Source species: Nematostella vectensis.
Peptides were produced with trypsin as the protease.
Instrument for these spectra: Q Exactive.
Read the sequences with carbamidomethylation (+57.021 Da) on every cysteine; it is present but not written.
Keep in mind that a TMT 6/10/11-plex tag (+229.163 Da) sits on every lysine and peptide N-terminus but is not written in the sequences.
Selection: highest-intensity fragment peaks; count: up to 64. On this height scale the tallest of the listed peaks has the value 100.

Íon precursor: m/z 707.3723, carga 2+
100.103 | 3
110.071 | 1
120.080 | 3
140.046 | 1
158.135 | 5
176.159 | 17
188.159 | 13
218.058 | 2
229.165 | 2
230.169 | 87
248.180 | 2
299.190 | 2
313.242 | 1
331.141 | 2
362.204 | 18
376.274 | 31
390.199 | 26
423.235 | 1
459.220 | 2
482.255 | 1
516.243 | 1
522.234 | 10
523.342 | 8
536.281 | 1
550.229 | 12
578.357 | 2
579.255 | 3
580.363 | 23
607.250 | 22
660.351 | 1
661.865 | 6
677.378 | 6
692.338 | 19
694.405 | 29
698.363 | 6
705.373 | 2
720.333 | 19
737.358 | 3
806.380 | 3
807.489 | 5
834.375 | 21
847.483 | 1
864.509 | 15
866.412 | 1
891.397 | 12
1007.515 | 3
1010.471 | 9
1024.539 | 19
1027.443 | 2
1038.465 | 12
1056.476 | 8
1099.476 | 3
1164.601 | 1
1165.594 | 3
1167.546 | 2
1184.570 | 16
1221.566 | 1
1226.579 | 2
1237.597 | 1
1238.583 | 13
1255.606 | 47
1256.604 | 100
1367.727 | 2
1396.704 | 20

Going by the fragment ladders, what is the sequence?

The neutral mass calculated from the precursor m/z 707.3723 and charge 2+ is 1412.730 Da.

y series from the C-terminal end, starting value H2O + H+ (19.018):
y1 376.274: +357.256 = K(+229.16)
y2 523.342: +147.068 = F
y3 580.363: +57.021 = G
y4 694.405: +114.042 = N
y5 807.489: +113.084 = L/I
y6 864.509: +57.020 = G
y7 1024.539: +160.030 = C(+57.02)
From the final y ion to the full peptide (MH+): 389.20 = C(+57.02) with the terminal +229.16

b ladder from the N-terminus, baseline proton = 1.007:
b1 390.199: +389.192 = C(+57.02) with the terminal +229.16
b2 550.229: +160.030 = C(+57.02)
b3 607.250: +57.021 = G
b4 720.333: +113.083 = L/I
b5 834.375: +114.042 = N
b6 891.397: +57.022 = G
b7 1038.465: +147.068 = F
Between the last b ion and the whole peptide (MH+ - H2O): 357.26 = K(+229.16)

Matched peptide: CCGINGFK. Calculated mass: 1412.731 Da. The ladders do not distinguish L from I.

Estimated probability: 99%
Assigned peaks:
immonium F: 120.080
int CG: 218.058
tag ion: 230.169
int CGI: 331.141
a1: 362.204
y1: 376.274
b1: 390.199
a2: 522.234
y2: 523.342
b2: 550.229
a3: 579.255
y3: 580.363
b3: 607.250
y4-NH3: 677.378
a4: 692.338
y4: 694.405
precursor-H2O^2: 698.363
b4: 720.333
a5: 806.380
y5: 807.489
b5: 834.375
y6-NH3: 847.483
y6: 864.509
b6: 891.397
y7-NH3: 1007.515
a7: 1010.471
y7: 1024.539
b7: 1038.465